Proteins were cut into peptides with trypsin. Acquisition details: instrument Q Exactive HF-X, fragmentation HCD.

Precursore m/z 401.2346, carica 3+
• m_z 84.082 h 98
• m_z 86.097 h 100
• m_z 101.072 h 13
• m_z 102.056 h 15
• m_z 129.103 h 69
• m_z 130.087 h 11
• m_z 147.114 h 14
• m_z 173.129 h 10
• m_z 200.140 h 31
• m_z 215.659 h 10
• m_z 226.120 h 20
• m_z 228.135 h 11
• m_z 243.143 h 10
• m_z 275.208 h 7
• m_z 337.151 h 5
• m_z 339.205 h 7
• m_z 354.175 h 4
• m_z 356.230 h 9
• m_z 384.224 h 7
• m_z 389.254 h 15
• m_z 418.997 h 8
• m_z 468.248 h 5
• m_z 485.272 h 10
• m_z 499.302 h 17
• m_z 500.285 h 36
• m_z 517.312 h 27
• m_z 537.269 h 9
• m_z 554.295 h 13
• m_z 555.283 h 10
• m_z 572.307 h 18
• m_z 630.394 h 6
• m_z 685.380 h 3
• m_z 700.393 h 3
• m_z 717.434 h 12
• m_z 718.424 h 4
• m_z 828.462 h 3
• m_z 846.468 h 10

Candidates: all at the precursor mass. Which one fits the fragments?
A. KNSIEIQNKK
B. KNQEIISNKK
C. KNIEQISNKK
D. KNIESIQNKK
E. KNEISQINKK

Candidate D.

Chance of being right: 0.99
Peak labels: 84.082 imm K-NH3, 86.097 imm L/I, 101.072 imm Q, 102.056 imm E, 129.103 y1-H2O+, 130.087 y1-NH3+, 147.114 y1+, 200.140 int. NI-CO, 226.120 b2-NH3+, 228.135 int. NI, 243.143 b2+, 275.208 y2+, 339.205 b3-NH3+, 356.230 b3+, 389.254 y3+, 468.248 b4-NH3+, 485.272 b4+, 499.302 y4-H2O+, 500.285 y4-NH3+, 517.312 y4+, 554.295 b5-H2O+, 555.283 b5-NH3+, 572.307 b5+, 630.394 y5+, 685.380 b6+, 700.393 y6-NH3+, 717.434 y6+, 828.462 y7-H2O+, 846.468 y7+